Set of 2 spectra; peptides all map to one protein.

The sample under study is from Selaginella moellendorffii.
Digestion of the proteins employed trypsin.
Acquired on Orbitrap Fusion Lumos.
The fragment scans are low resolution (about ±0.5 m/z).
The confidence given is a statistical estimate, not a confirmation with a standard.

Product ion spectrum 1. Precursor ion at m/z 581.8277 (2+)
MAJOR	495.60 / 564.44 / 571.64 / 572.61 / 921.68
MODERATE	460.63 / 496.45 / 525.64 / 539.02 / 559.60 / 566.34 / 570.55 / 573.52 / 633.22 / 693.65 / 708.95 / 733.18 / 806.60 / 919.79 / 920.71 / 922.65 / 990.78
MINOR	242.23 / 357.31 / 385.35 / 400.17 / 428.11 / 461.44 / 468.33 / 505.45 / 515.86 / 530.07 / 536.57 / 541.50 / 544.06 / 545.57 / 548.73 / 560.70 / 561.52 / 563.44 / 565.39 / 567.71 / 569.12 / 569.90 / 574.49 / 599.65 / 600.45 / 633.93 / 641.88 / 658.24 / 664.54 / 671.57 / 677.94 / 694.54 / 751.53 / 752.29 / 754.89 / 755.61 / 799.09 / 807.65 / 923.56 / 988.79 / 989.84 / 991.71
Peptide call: LKDLEFIER - 99%
Peak annotations:
921.68: y7+
564.44: y4+
922.65: y7+ M+1
806.60: y6+
525.64: y8++
693.65: y5+
599.65: b5+
242.23: b2+
565.39: y4+ M+1
807.65: y6+ M+1
988.79: b8+
694.54: y5+ M+1
357.31: b3+

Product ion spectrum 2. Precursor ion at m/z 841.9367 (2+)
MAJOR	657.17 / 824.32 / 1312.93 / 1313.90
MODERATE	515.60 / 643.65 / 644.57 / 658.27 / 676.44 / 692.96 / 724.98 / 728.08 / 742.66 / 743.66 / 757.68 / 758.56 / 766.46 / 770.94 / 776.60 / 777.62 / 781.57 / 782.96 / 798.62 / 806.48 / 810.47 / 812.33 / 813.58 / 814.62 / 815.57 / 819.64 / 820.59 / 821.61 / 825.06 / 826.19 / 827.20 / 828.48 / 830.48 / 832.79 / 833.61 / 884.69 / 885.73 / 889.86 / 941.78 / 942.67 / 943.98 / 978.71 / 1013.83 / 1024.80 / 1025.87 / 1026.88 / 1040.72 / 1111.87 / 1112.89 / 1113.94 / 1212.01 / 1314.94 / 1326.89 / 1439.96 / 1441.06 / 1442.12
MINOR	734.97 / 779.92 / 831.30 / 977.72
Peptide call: LADAPSDEAAVQSALPK - 99%
Peak annotations:
657.17: y13++
1312.93: y13+
813.58: y8+
832.79: prec-H2O++
1439.96: b15+
643.65: y6+
742.66: y7+
814.62: y8+ M+1
884.69: y9+
1013.83: y10+
644.57: y6+ M+1
1326.89: b14+
1040.72: b11+
941.78: b10+
743.66: y7+ M+1
781.57: b8-H2O+
515.60: y5+
885.73: y9+ M+1
942.67: b10+ M+1

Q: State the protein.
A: Obg-like ATPase 1 (SELMODRAFT_158442, D8SQ90).

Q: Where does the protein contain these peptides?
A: LKDLEFIER (159-167), LADAPSDEAAVQSALPK (273-289).

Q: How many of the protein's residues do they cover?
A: covered=26; length=389 residues; coverage=7%